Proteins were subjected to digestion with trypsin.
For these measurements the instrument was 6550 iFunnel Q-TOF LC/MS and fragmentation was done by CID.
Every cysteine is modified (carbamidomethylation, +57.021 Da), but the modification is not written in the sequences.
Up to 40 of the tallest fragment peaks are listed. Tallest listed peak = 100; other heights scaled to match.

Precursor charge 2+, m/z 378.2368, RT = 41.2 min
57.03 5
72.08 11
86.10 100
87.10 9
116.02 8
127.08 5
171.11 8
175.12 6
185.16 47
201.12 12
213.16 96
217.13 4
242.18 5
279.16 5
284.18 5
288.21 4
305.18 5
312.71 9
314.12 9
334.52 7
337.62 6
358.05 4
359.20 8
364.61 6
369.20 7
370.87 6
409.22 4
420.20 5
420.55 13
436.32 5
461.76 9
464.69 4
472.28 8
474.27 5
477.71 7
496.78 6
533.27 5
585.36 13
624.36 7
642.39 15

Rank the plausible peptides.
LGLIDPK
Reliability: 95%
Close rivals: n/a

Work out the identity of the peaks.
| m/z | ion |
|---|---|
| 86.10 | immonium L/I |
| 87.10 | immonium L/I iso1 |
| 284.18 | y5-H2O++ |
| 359.20 | y3 |
| 472.28 | y4 |
| 585.36 | y5 |
| 624.36 | y6-H2O |
| 642.39 | y6 |

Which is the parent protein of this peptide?
DUF668 domain-containing protein (L484_016995, W9QG70, Morus notabilis), residues 130 to 136.

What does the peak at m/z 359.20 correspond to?
It is y3 at m/z 359.20: the last 3 residues (DPK), charge 1+.

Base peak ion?
Ion: immonium L/I. m/z: 86.10. Corresponds to the immonium ion of leucine or isoleucine.